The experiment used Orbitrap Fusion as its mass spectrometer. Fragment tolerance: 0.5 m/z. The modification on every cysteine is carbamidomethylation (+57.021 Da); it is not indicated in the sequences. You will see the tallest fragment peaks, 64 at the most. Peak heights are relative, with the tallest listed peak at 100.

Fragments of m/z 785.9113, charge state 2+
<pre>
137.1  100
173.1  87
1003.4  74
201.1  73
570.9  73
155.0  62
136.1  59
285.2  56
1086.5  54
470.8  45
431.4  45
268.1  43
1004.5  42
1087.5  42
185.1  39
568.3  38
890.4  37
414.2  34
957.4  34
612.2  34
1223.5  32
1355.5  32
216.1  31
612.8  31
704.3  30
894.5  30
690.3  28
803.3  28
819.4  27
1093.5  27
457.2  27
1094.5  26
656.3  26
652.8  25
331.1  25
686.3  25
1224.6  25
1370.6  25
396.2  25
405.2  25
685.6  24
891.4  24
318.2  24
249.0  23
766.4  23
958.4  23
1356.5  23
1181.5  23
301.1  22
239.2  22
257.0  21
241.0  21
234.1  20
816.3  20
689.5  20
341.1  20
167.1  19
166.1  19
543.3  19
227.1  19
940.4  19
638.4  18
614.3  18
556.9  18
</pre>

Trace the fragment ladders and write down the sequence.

The precursor m/z of 785.9113 at charge 2+ translates to a neutral mass of 1569.808 Da.

The y series goes from the C-terminus, and its starting value is water plus a proton (19.018):
y(n) 155.0: +136.0 = a stretch of undetermined residues
y(n) 268.1: +113.1 = L/I
y(n) 431.4: +163.3 = Y
y(n) 568.3: +136.9 = H
y(n) 957.4: +389.1 = a stretch of undetermined residues
y(n) 1086.5: +129.1 = E
y(n) 1223.5: +137.0 = H
y(n) 1370.6: +147.1 = F
Remainder from the last y ion to MH+: 200.2 = possibly A + E, or L/I + S, or T + V

Beginning at a proton (1.007), read the b ions from the N-terminus:
b2 201.1: +200.1 = possibly A + E, or L/I + S, or T + V
b(n) 614.3: +413.2 = a stretch of undetermined residues
b(n) 890.4: +276.1 = possibly E + F, or E + M(+15.99), or L/I + Y
b(n) 1003.4: +113.0 = L/I

That gives [gap 200.1]FHE[gap 276.1]LHYL[gap 136.0]; these steps do not settle the rest. I and L are not distinguished.

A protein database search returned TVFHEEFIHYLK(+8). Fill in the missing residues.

The gap of 200.1 is TV, calculated 200.116.
The gap of 276.1 is EF, calculated 276.111.
The gap of 136.0 is K(+8), calculated 136.109.
The whole peptide comes to 1569.807 Da, against 1569.808 measured.

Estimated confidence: 99%
Peak annotations: y1-18 = 137.1; a2 = 173.1; b8 = 1003.4; b2 = 201.1; b9^2+ = 570.9; y1 = 155.0; Y immonium = 136.1; y8 = 1086.5; y3 = 431.4; y2 = 268.1; b8 isotope = 1004.5; y8 isotope = 1087.5; y4 = 568.3; b7 = 890.4; y7 = 957.4; y9^2+ = 612.2; y9 = 1223.5; a4 = 457.2; b3-17 = 331.1; y10^2+ = 686.3; y9 isotope = 1224.6; y10 = 1370.6; b7 isotope = 891.4; y7 isotope = 958.4; y7-17 = 940.4; b5 = 614.3